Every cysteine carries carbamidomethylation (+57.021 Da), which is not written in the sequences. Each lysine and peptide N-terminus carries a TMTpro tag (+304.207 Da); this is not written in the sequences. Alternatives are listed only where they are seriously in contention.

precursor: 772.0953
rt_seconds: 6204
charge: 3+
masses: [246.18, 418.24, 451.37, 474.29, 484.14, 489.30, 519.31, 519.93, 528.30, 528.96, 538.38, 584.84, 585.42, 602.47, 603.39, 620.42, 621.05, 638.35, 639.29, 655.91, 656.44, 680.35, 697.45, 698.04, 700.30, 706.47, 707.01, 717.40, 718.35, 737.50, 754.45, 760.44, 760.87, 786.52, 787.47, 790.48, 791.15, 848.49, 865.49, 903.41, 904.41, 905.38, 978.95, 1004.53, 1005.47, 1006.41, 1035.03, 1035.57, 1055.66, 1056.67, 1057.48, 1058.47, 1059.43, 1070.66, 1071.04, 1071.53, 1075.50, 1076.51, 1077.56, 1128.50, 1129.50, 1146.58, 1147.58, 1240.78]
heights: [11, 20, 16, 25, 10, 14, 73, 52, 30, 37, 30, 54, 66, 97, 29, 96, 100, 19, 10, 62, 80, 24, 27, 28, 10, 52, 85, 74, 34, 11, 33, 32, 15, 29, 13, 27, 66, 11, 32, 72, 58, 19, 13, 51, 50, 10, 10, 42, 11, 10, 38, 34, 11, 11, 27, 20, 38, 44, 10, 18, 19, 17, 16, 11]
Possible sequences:
1) IALPSPTALAATWDQDLAR [99%]
PTMs: only the fixed ones
Calculated mass: 2313.2653 Da
Explained intensity: 42%
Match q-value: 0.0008
From protein: Beta-glucosidase (KY5_2472c, A0A291Q6S7)
Residues: 76-94
Taxon: Streptomyces formicae
Measured neutral mass: 2313.264 Da
Specificity: one end was not made by the enzyme
Order not fixed by the main ion series: L3-S5, P6-A8, D14-Q15
Ion assignments:
mz,ion
602.47,b3 or y5
620.42,b10++
717.40,y6
903.41,y7
655.91,b11++
584.84,b9++
706.47,b12++
1004.53,y8
1075.50,y9
718.35,y6 isotope
538.38,y9++
786.52,b5
1071.04,b18++
790.48,b13-H2O++
697.45,b12-H2O++
474.29,y4
418.24,b1
1146.58,y10
489.30,b2
978.95,b16++
787.47,b5 isotope
1055.66,b8
246.18,y2
700.30,y6-NH3
1035.03,b17++

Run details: Material from Streptomyces formicae was analysed. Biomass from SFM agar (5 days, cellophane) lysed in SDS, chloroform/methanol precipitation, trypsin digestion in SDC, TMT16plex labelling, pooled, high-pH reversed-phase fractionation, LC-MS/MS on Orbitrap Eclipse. Sample conditions: material: whole-cell biomass; medium: SFM agar; time: 5 days growth. The proteins had been digested by trypsin. Setup: Orbitrap Eclipse, CID. The fragment scans are low resolution (about ±0.5 m/z).